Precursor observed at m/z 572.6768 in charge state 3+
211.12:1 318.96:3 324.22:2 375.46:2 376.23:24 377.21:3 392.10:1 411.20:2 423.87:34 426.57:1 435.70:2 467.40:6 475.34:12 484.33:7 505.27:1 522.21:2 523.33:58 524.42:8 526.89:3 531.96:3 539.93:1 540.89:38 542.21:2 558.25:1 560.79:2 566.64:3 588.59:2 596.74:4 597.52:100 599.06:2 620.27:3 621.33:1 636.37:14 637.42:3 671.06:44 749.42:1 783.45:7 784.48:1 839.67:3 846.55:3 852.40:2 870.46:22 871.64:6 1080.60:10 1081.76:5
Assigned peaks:
y1 +K[TMT6plex]	376.23
y2 +F	523.33
y3 +L	636.37
y3++	318.96
y5 +PL	846.55
y5++	423.87
y6++ +S	467.40
b3 +[TMT6plex]-YNI	620.27
b4 +Y	783.45
b5 +S	870.46
b5++	435.70
b6++ +P	484.33
b7 +L	1080.60
b7++	540.89
b8++ +L	597.52
b9++ +F	671.06
b6-H2O++	475.34
b7-H2O++	531.96
parent-H2O+++	566.64
y1 M+1	377.21
y2 M+1	524.42
b3 M+1	621.33
y3 M+1	637.42
b4 M+1	784.48
b5 M+1	871.64
b7 M+1	1081.76
Match: [TMT6plex]-YNIYSPLLFK[TMT6plex]
Posterior probability: 0.99
PTMs: a TMT 6/10/11-plex tag on the N-terminus and a TMT 6/10/11-plex tag on K10; Formula: C79[13C]8H132N14[15N]2O19; Calculated mass: 1715.0064 Da; Precursor mass error: +1.3 ppm; Bonds covered: 7 of 9; Order not fixed by the main ion series: Y1-I3

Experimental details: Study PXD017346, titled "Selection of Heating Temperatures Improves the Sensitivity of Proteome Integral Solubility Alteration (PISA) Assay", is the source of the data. Material from Homo sapiens was analysed. Experimental condition: material: cell line lysate. The peptides come from proteins digested with trypsin. These are CID spectra acquired on Orbitrap Fusion. Low-resolution MS/MS; allow 0.5 m/z on fragment masses.